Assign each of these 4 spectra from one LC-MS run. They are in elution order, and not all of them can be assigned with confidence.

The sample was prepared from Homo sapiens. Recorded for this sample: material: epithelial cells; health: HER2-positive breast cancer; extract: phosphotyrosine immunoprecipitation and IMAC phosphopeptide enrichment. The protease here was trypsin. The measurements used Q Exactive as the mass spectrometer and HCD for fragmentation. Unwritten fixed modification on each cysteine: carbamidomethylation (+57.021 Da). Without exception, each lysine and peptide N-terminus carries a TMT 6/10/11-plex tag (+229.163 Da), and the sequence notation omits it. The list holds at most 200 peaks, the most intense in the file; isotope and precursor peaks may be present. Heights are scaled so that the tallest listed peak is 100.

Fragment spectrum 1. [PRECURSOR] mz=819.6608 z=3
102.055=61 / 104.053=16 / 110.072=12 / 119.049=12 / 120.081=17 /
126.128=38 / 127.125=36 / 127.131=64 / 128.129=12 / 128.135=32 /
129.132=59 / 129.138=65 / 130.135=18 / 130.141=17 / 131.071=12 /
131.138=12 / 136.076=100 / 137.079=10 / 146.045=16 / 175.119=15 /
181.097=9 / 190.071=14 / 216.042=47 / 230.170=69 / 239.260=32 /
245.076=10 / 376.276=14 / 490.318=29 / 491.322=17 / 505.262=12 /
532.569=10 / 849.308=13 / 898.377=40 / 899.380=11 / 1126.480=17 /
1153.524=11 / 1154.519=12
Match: SMGYDDLDYGMMSDY[Phospho]GTAR - very likely
Theoretical neutral mass: 2455.9575 Da; Precursor error: +1.3 ppm; Explained intensity: 71%; Taxon: Homo sapiens
Assigned peaks:
104.053: imm M
126.128: reporter ion
127.125: reporter ion
127.131: reporter ion
128.129: reporter ion
128.135: reporter ion
129.132: reporter ion
129.138: reporter ion
130.135: reporter ion
130.141: reporter ion
131.138: reporter ion
136.076: imm Y
137.079: imm Y 13C
175.119: y1
216.042: imm Y(ph)
230.170: intact tag
505.262: b3
849.308: y7
898.377: b6
899.380: b6 13C
1126.480: b8

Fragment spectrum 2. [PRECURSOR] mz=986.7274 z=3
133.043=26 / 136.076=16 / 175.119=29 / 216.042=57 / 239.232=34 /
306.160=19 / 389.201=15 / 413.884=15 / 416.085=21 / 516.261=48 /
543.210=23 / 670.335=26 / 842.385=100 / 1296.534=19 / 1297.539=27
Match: DGGGPGGDY[Phospho]AAM[Oxidation]GACPASEQGYEEMR - toss-up
Assigned peaks:
133.043: imm C(cam)
136.076: imm Y
175.119: y1
216.042: imm Y(ph)
306.160: y2
416.085: internal-GDY[Phospho]
516.261: b4
670.335: b6
842.385: b8

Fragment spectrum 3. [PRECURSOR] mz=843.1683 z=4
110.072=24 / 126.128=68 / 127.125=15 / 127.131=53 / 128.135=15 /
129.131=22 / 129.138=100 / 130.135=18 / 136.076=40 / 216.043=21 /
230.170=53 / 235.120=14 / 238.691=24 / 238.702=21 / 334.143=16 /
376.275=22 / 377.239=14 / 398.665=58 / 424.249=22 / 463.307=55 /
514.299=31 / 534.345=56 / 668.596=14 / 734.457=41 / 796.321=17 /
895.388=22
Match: GHY[Phospho]EVTGS[Phospho]DDETGKLQGSGVSLASK - long shot; else GHY[Phospho]EVTGSDDETGKLQGS[Phospho]GVSLASK - long shot; else GHY[Phospho]EVT[Phospho]GSDDETGKLQGSGVSLASK - long shot; else GHY[Phospho]EVTGSDDET[Phospho]GKLQGSGVSLASK - long shot
Taxon: Homo sapiens
Assigned peaks for the leading candidate:
110.072: imm H
126.128: reporter ion
127.125: reporter ion
127.131: reporter ion
128.135: reporter ion
129.131: reporter ion
129.138: reporter ion
130.135: reporter ion
136.076: imm Y
216.043: imm Y(ph)
230.170: intact tag
334.143: b3^2
376.275: y1
398.665: b4^2
424.249: b2
463.307: y2
534.345: y3
734.457: y5
796.321: b4
895.388: b5

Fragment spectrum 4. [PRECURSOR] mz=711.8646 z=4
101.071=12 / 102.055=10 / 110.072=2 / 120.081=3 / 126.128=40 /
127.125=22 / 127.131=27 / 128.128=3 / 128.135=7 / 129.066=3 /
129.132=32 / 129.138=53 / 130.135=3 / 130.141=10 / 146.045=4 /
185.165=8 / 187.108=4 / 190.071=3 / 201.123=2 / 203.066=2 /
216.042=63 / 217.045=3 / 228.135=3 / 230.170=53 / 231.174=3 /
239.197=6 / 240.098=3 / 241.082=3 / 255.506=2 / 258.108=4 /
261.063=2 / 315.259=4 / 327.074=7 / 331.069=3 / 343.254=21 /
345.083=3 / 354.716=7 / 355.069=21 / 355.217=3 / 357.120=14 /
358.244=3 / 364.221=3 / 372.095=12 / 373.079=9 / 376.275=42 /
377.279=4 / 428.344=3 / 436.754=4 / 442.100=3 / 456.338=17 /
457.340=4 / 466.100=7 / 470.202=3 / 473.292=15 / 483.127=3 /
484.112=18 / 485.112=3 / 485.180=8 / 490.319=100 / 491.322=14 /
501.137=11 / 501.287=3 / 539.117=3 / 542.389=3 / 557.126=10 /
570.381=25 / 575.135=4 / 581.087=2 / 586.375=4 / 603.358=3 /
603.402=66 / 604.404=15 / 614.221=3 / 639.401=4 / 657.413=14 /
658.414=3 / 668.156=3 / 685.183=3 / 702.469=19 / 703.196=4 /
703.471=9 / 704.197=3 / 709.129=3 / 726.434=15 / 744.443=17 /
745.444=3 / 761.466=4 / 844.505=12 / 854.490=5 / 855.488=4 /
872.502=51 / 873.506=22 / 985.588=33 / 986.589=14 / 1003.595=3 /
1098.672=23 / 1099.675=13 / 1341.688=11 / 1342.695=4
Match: LINSSQLLY[Phospho]QEY[Phospho]SDVVLNK - very likely; else LINSSQLLY[Phospho]QEYS[Phospho]DVVLNK - long shot
Theoretical neutral mass: 2843.4165 Da; Precursor error: +4.5 ppm; Explained intensity: 88%; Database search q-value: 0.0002; Taxon: Homo sapiens
Assigned peaks for the leading candidate:
101.071: imm Q
102.055: imm E
126.128: reporter ion
127.125: reporter ion
127.131: reporter ion
128.128: reporter ion
128.135: reporter ion
129.132: reporter ion
129.138: reporter ion
130.135: reporter ion
130.141: reporter ion
203.066: internal-SD
216.042: imm Y(ph)
217.045: imm Y(ph) 13C
228.135: internal-IN
230.170: intact tag
231.174: intact tag 13C
240.098: internal-QE-H2O
258.108: internal-QE
315.259: a1
331.069: internal-Y[Phospho]S
343.254: b1
345.083: internal-EY[Phospho]-CO
355.069: internal-EY[Phospho]-H2O
357.120: internal-LY[Phospho]
372.095: internal-Y[Phospho]Q
373.079: internal-EY[Phospho]
376.275: y1
377.279: y1 13C
428.344: a2
456.338: b2
457.340: b2 13C
470.202: internal-LLY[Phospho]
473.292: y2-NH3
483.127: internal-Y[Phospho]QE-H2O
485.180: internal-LY[Phospho]Q
490.319: y2
491.322: y2 13C
501.137: internal-Y[Phospho]QE
542.389: a3
570.381: b3
575.135: internal-EY[Phospho]SD
586.375: y3-NH3
603.402: y3
604.404: y3 13C
614.221: internal-LY[Phospho]QE
639.401: b4-H2O
657.413: b4
658.414: b4 13C
702.469: y4
703.471: y4 13C
726.434: b5-H2O
744.443: b5
745.444: b5 13C
844.505: a6
854.490: b6-H2O
855.488: b6-H2O 13C
872.502: b6
873.506: b6 13C
985.588: b7
986.589: b7 13C
1003.595: y7
1098.672: b8
1099.675: b8 13C
1341.688: b9
1342.695: b9 13C